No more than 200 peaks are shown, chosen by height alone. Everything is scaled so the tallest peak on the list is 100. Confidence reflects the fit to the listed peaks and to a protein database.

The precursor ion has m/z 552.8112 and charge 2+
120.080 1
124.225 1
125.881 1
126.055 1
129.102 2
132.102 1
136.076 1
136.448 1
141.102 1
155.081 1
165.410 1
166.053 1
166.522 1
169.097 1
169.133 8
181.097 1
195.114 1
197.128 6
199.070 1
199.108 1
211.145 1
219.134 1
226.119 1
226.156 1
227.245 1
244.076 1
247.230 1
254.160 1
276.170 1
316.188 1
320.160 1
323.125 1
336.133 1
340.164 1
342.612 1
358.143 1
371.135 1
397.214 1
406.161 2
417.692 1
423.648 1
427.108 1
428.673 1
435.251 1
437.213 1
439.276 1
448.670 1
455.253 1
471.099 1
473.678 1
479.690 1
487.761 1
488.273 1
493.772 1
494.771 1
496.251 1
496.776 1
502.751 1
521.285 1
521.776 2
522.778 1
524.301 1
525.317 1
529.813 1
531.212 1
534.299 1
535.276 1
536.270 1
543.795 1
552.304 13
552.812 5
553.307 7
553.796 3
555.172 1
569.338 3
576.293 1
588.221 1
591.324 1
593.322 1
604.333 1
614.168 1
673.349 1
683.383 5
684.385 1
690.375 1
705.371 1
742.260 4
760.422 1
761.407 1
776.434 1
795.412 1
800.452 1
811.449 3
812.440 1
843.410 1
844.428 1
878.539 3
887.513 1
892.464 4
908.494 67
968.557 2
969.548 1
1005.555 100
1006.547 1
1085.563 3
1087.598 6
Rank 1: VPPQNPRPSL
Probability: 0.99
Explained intensity: 66% | Bonds covered: 8 of 9 | Precursor neutral mass: 1103.608 Da
Ion assignments:
  132.102 y1
  169.133 a2
  195.114 int(PP)
  197.128 b2
  219.134 y2
  226.119 int(PQ)
  254.160 int(PR)
  276.170 b3-H2O
  316.188 y3
  340.164 int(PQN)
  437.213 int(PPQN)
  552.812 p²⁺
  569.338 y5
  683.383 y6
  684.385 y6 M+1
  811.449 y7
  908.494 y8
  1005.555 y9

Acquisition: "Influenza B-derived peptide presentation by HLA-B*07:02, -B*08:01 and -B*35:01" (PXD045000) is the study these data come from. Sampled organism(s): Homo sapiens. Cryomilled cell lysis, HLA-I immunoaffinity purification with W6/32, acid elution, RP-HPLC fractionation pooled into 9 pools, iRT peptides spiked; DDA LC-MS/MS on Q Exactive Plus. Conditions of this sample: strain: C1R.B*07:02; material: B-lymphoblastoid cells; genotype: transfected with HLA-B*07:02; treatment: uninfected; extract: HLA class I peptides immunopurified with W6/32 antibody; fraction: pool 2. The peptides under study were measured in the absence of a protease digestion step.